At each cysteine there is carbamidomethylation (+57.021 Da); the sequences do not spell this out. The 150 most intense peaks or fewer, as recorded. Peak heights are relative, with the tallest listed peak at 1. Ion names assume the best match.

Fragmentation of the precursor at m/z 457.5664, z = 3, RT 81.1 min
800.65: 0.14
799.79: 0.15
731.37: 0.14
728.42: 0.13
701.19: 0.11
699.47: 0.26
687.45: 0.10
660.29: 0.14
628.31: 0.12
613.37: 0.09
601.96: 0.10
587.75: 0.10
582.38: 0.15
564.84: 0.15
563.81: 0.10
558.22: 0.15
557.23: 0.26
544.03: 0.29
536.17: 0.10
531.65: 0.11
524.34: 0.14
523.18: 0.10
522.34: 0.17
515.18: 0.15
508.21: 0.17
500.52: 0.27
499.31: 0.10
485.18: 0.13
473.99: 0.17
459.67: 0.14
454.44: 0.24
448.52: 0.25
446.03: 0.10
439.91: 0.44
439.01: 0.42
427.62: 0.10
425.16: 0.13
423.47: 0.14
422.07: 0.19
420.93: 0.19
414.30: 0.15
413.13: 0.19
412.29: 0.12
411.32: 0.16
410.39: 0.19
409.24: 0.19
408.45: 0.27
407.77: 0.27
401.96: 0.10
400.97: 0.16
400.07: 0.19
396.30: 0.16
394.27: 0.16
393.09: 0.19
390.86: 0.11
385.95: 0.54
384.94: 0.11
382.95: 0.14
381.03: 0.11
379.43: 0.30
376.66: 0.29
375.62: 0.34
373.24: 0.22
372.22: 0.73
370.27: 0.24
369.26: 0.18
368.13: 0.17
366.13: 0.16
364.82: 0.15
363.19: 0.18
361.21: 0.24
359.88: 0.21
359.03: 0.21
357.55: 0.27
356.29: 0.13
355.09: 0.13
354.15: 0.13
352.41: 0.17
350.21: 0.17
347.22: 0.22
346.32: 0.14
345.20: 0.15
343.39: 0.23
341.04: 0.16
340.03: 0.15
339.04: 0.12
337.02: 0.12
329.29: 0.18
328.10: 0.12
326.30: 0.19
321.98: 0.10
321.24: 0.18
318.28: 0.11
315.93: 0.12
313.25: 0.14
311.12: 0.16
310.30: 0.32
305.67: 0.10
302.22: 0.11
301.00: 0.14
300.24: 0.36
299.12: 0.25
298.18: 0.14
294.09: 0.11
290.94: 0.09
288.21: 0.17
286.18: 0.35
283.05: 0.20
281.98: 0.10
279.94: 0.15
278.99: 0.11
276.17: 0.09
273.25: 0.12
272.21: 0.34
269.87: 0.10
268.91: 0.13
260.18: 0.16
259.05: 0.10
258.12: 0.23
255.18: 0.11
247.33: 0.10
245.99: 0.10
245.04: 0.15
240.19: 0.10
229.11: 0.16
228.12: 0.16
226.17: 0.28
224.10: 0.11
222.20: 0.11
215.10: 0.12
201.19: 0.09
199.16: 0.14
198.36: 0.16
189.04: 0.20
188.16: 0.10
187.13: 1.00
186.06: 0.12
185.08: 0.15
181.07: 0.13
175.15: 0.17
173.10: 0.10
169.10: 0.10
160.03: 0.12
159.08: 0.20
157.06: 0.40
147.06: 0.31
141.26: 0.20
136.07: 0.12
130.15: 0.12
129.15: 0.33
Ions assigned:
147.06 y1+
372.22 y3+
485.18 y4+
613.37 y5+
728.42 y6+
187.13 b2+
129.15 y1-H2O+
373.24 y3+ 13C
Top candidate: VSAS[+79.9663]FADKLPQK, 75%; or VS[+79.9663]ASFADKLPQK, 20%
The fragments leave the site open.
Taxon: Saccharomyces cerevisiae
Neutral mass: 1369.677 Da

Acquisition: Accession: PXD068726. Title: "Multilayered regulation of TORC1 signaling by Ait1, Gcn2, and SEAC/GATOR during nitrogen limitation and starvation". The sample originates from Saccharomyces cerevisiae. The protein sample was treated with trypsin for digestion. Acquired on Orbitrap Fusion Lumos. Fragment tolerance: 0.5 m/z.